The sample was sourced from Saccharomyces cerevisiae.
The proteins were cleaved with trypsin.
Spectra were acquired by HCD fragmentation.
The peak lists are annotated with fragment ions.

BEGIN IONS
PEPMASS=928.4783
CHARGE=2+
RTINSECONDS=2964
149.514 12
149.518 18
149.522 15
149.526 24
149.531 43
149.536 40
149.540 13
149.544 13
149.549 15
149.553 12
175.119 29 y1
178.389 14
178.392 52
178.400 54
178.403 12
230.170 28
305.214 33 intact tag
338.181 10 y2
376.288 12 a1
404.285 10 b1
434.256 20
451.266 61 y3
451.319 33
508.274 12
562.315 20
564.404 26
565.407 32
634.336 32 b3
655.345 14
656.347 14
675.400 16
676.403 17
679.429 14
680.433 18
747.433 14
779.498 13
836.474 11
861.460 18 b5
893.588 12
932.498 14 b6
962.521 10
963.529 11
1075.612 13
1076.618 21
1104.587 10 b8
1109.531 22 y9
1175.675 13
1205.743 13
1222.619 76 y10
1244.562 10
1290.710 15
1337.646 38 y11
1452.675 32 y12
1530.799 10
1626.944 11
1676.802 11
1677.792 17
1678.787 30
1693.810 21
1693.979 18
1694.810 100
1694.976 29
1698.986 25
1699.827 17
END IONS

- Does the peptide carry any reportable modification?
  Yes, as follows: a TMTpro tag on the N-terminus.

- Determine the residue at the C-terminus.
  The residue is arginine (R).

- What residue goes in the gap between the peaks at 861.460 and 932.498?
  Measured gap 71.038 versus residue mass 71.037: a match to alanine (A).

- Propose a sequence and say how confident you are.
  [+304.2071]-VDDLNATAWDLYR
Probability: 0.99

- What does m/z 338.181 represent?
  The m/z 338.181 peak is y2, meaning the last 2 residues (YR), charge 1+.

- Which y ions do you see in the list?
  y1, y2, y3, y9, y10, y11 and y12.

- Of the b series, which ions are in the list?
  b1, b3, b5, b6 and b8.